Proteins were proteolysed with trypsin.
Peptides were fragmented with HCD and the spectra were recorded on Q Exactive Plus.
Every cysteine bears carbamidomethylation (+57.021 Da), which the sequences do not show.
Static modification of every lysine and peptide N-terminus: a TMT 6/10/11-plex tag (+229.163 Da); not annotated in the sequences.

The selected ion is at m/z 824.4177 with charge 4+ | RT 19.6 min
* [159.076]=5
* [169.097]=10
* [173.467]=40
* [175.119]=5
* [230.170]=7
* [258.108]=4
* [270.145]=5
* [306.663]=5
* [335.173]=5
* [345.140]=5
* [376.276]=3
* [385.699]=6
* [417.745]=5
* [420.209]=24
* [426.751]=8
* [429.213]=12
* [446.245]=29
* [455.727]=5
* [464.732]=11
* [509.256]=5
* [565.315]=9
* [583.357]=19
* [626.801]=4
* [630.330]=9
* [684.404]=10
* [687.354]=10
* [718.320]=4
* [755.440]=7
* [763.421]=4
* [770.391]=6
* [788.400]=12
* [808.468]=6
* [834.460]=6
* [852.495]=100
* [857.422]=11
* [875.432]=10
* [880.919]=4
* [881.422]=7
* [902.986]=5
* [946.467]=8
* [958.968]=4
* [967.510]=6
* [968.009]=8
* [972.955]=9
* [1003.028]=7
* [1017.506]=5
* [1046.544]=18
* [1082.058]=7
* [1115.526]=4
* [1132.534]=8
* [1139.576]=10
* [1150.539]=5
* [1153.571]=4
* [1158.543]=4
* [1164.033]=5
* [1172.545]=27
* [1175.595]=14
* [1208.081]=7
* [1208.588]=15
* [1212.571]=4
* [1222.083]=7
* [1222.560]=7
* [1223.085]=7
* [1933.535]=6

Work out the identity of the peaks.
852.495: y8
446.245: b2
1172.545: b22^2
583.357: y5
1046.544: y20^2
788.400: b6
857.422: b7-H2O
875.432: b7
1139.576: y22^2
687.354: b5
684.404: y6
169.097: int. PA
630.330: b4
972.955: b18^2
1132.534: b10
426.751: y8^2
968.009: y18^2 13C
946.467: b8
881.422: b16^2 13C
755.440: y7
1082.058: y21^2
1222.083: b23^2
1003.028: y19^2
230.170: whole tag
770.391: b6-H2O
967.510: y18^2
159.076: int. GT
175.119: y1
345.140: int. SAAD
270.145: int. PAT
902.986: y17^2
1017.506: b9
1164.033: b22-NH3^2
417.745: y8-H2O^2
258.108: int. AAD
880.919: b16^2
1115.526: b21^2

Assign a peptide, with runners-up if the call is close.
TDPSGTSAADASAENRPSPSTNVPATPTPLR
How sure: 99%
Runners-up: -

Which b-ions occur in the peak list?
b2, b4, b5, b6, b7, b8, b9, b10, b16, b18, b21, b22 and b23.

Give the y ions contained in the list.
y1, y5, y6, y7, y8, y17, y18, y19, y20, y21 and y22.

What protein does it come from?
HECT-type E3 ubiquitin transferase (CTHT_0005350, G0RY44, Chaetomium thermophilum), residues 287 to 317.

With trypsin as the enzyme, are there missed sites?
Missed sites: 0.